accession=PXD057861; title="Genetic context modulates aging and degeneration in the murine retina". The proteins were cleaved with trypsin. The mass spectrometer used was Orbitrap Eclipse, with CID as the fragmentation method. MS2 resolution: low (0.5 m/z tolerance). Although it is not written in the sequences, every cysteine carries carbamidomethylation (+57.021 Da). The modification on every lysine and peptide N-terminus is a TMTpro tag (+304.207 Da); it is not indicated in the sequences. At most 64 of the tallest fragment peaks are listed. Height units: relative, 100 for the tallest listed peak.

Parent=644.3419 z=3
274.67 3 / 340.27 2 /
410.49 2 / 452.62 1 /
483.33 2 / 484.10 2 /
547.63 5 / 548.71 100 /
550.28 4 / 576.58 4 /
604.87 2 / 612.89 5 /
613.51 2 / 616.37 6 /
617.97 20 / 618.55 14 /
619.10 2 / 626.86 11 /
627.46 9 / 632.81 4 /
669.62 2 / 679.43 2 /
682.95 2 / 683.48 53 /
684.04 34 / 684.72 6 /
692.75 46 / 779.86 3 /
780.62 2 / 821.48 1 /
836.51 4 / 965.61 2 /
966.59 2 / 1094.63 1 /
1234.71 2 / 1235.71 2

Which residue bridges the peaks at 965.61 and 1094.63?
Observed 129.02, residue mass 129.04, matched to glutamate (E).

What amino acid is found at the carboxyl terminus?
Lysine (K).

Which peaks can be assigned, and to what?
274.67 y(2)^2+; 679.43 y(3); 966.59 y(6); 548.71 y(7)^2+; 836.51 b(5); 965.61 b(6); 1094.63 b(7); 576.58 b(8)^2+; 626.86 b(9)^2+; 692.75 b(10)^2+; 1234.71 b(9)-H2O; 617.97 b(9)-H2O^2+; 683.48 b(10)-H2O^2+

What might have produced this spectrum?
MADTIEEGTMPK (99%)